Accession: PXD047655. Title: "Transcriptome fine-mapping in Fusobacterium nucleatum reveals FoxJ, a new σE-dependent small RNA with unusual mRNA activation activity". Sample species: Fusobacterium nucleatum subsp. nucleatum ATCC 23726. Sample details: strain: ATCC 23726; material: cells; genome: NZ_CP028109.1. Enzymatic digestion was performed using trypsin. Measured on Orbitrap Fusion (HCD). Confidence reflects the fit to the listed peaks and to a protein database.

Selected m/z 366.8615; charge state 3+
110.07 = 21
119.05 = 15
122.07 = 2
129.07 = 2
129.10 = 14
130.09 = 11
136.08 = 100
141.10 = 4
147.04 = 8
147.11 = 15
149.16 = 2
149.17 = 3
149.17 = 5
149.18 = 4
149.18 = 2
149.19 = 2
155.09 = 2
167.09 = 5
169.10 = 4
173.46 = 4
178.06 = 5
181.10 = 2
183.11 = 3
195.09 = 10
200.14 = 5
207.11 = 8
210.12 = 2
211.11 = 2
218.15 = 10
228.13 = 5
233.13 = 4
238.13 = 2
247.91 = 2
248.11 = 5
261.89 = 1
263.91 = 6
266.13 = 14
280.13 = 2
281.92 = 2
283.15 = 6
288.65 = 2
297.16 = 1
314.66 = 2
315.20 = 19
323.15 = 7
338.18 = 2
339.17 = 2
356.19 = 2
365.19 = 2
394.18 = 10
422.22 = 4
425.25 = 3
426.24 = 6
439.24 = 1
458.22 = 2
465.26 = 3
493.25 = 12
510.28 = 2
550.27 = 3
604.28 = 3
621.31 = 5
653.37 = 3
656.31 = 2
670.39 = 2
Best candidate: YAGHQVQPAK, probability 99%
Mods: none; Formula: C49H75N15O14; Calculated monoisotopic mass: 1097.5618 Da; Error: +0.8 ppm; Share of listed intensity explained: 72%; Protein: DUF4132 domain-containing protein (HMPREF0397_1478, D5RE43); Location: 1509-1518; Species: Fusobacterium nucleatum; Precursor neutral mass: 1097.563 Da
Explained peaks: y1 at 147.11 | y2 at 218.15 | y3 at 315.20 | y6 at 670.39 | b6 at 656.31 | y1-H2O at 129.10 | y1-NH3 at 130.09 | y2-H2O at 200.14 | y4-H2O at 425.25 | y4-NH3 at 426.24 | y6-NH3 at 653.37 | a2 at 207.11 | internal AG at 129.07 | internal PA-CO at 141.10 | internal GH-CO at 167.09 | internal PA at 169.10 | internal GH at 195.09 | internal QV at 228.13 | internal HQ-CO at 238.13 | internal HQ at 266.13 | internal QPA at 297.16 | internal GHQ at 323.15 | internal QVQ at 356.19 | internal HQV at 365.19 | internal AGHQ at 394.18 | internal GHQV at 422.22 | internal HQVQ at 493.25 | H immonium at 110.07 | Y immonium at 136.08